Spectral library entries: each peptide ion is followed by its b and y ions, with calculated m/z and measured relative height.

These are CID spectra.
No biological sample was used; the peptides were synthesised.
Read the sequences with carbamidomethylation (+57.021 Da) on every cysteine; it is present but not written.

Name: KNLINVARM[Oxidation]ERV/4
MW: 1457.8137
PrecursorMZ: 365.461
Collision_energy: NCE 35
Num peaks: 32
118.086 1 y1
202.119 1 y3^2
235.160 14 b4^2
236.127 1 y5^3
243.145 1 b2
259.806 1 y6^3
274.187 1 y2
275.636 1 y4^2
292.182 10 b5^2
292.829 10 y7^3
303.859 1 b8^3
330.843 18 y8^3
341.716 8 b6^2
353.687 12 y5^2
356.229 39 b3
377.235 1 b7^2
389.205 43 y6^2
395.885 1 b10^3
403.230 1 y3
438.740 28 y7^2
444.247 1 y11^3
455.285 2 b8^2
469.313 9 b4
495.761 100 y8^2
550.265 1 y4
552.303 1 y9^2
583.356 8 b5
593.324 1 b10^2
671.375 1 b11^2
682.425 1 b6
753.462 1 b7
876.472 1 y7

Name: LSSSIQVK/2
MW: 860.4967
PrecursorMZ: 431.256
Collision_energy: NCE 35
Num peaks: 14
147.113 2 y1
201.123 35 b2
246.181 3 y2
288.155 1 b3
331.198 3 y6^2
374.240 6 y3
375.187 4 b4
487.324 7 y4
488.271 4 b5
574.356 8 y5
616.330 2 b6
661.388 100 y6
715.398 3 b7
748.420 21 y7

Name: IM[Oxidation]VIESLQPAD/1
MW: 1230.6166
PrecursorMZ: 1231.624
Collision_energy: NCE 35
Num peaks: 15
360.195 2 b3
430.193 2 y4
473.279 3 b4
543.277 1 y5
602.322 6 b5
630.309 1 y6
689.354 7 b6
759.352 3 y7
802.438 26 b7
872.436 1 y8
930.496 100 b8
971.504 1 y9
1027.549 2 b9
1098.586 12 b10
1118.540 1 y10

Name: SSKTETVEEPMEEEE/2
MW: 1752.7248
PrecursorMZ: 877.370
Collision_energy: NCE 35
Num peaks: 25
277.103 4 y2
367.190 2 b7^2
406.146 8 y3
431.711 3 b8^2
496.233 2 b9^2
533.257 4 b5
535.188 8 y4
610.279 7 b11^2
634.304 4 b6
666.229 3 y5
674.800 14 b12^2
733.373 1 b7
739.322 8 b13^2
763.281 8 y6
790.338 9 y13^2
803.843 100 b14^2
862.415 5 b8
892.324 2 y7
991.458 4 b9
1219.551 9 b11
1221.483 2 y10
1348.594 15 b12
1350.525 3 y11
1477.636 23 b13
1606.679 1 b14

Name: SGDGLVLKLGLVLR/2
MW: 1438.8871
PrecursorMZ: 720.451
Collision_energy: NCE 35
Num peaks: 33
260.088 4 b3
288.203 4 y2
317.109 3 b4
387.271 7 y3
399.782 4 y7^2
430.193 11 b5
442.266 6 b9^2
456.324 8 y8^2
500.355 9 y4
505.858 9 y9^2
527.319 1 b11^2
529.262 15 b6
557.377 56 y5
562.400 7 y10^2
576.853 2 b12^2
590.911 100 y11^2
633.395 3 b13^2
642.346 14 b7
648.424 12 y12^2
670.461 65 y6
676.935 11 y13^2
770.441 5 b8
798.556 52 y7
883.525 27 b9
911.640 68 y8
940.546 11 b10
1010.708 39 y9
1053.630 8 b11
1123.792 2 y10
1152.699 5 b12
1180.814 2 y11
1265.783 7 b13
1295.841 11 y12

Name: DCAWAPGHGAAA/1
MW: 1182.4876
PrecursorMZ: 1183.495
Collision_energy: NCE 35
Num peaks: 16
347.102 1 b3
426.210 6 y5
483.231 2 y6
533.181 1 b4
580.284 100 y7
604.218 6 b5
651.321 22 y8
701.271 1 b6
758.293 1 b7
837.400 8 y9
895.352 36 b8
908.437 7 y10
952.373 14 b9
1023.410 35 b10
1068.468 26 y11
1094.447 45 b11

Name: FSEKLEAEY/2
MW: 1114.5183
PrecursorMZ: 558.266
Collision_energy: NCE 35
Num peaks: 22
182.081 25 y1
235.108 6 b2
246.626 1 b4^2
303.168 1 b5^2
311.124 4 y2
364.150 3 b3
367.690 1 b6^2
382.161 10 y3
403.208 2 b7^2
441.216 1 y7^2
467.729 27 b8^2
484.732 1 y8^2
492.245 4 b4
511.203 4 y4
605.329 6 b5
624.288 3 y5
734.372 26 b6
752.383 6 y6
805.409 25 b7
881.425 17 y7
934.452 100 b8
968.457 4 y8

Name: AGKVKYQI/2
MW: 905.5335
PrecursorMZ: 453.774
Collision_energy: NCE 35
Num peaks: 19
129.066 10 b2
132.102 2 y1
257.161 20 b3
260.160 6 y2
276.163 1 y4^2
324.197 8 b6^2
325.697 1 y5^2
356.229 58 b4
388.227 34 b7^2
389.745 88 y6^2
418.255 74 y7^2
423.224 19 y3
484.324 17 b5
551.319 51 y4
647.388 20 b6
650.387 100 y5
775.446 22 b7
778.482 6 y6
835.504 3 y7

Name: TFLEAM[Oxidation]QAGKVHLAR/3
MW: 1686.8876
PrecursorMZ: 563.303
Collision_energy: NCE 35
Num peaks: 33
175.119 1 y1
180.124 1 y3^2
246.156 1 y2
249.123 11 b2
298.187 1 y5^2
359.240 2 y3
362.207 3 b3
362.235 3 y6^2
390.746 1 y7^2
426.264 1 y8^2
490.293 1 y9^2
491.250 2 b4
496.299 4 y4
547.271 3 b10^2
595.367 1 y5
596.805 1 b11^2
599.330 17 y11^2
663.851 34 y12^2
665.335 8 b12^2
709.323 1 b6
720.393 100 y13^2
757.395 1 b14^2
780.484 1 y7
793.927 3 y14^2
837.381 1 b7
851.521 1 y8
908.418 1 b8
965.440 1 b9
979.580 1 y9
1093.535 1 b10
1192.603 1 b11
1197.652 1 y11
1329.662 1 b12

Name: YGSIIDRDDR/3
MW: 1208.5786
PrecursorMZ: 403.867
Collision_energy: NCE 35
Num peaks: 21
175.119 6 y1
203.090 1 y3^2
221.092 21 b2
281.141 5 y4^2
290.146 14 y2
308.124 5 b3
338.654 6 y5^2
395.196 39 y6^2
403.214 1 b7^2
405.173 1 y3
421.208 1 b4
451.738 18 y7^2
460.727 3 b8^2
495.254 76 y8^2
518.241 5 b9^2
523.765 100 y9^2
534.292 1 b5
561.274 1 y4
649.319 1 b6
676.301 1 y5
789.385 1 y6